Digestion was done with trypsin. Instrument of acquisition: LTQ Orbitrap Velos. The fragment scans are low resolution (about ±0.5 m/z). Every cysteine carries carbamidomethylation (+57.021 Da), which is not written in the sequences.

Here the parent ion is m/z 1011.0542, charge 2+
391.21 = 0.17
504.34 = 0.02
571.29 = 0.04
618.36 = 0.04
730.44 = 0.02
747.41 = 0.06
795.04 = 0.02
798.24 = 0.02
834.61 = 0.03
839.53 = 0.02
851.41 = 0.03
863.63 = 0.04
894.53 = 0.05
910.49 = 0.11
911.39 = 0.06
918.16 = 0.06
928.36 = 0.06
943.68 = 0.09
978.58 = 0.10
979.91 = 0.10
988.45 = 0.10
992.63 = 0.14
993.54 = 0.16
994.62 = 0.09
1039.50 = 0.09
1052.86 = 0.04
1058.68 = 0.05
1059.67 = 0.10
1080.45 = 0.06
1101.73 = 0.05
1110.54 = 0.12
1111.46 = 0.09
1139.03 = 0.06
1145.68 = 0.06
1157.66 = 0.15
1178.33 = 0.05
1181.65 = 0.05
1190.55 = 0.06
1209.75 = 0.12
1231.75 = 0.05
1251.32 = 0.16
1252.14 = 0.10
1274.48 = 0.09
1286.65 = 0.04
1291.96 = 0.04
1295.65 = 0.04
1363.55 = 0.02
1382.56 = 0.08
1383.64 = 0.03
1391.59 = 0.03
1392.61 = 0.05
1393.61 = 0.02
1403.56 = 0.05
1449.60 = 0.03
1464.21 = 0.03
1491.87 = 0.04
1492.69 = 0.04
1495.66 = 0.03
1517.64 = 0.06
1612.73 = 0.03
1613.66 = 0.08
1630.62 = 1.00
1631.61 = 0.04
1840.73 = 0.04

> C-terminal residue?
R = arginine.

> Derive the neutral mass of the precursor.
The m/z less the proton mass (1.00728), all multiplied by 2, is 2020.094 Da.

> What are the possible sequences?
GLIEIISNAAEYENIPIR(+6.02)
Estimated probability: 0.99
Not ruled out: none in contention

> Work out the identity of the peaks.
y3 391.21
y4 504.34
y5 618.36
y6-NH3 730.44
y6 747.41
b9-NH3 894.53
y7 910.49
y8 1039.50
y9 1110.54
y10 1181.65
b12 1274.48
y11 1295.65
y12 1382.56
y12 isotope 1383.64
b13 1403.56
y13 1495.66
b14 1517.64
b15-H2O 1612.73
b15-NH3 1613.66
b15 1630.62
b15 isotope 1631.61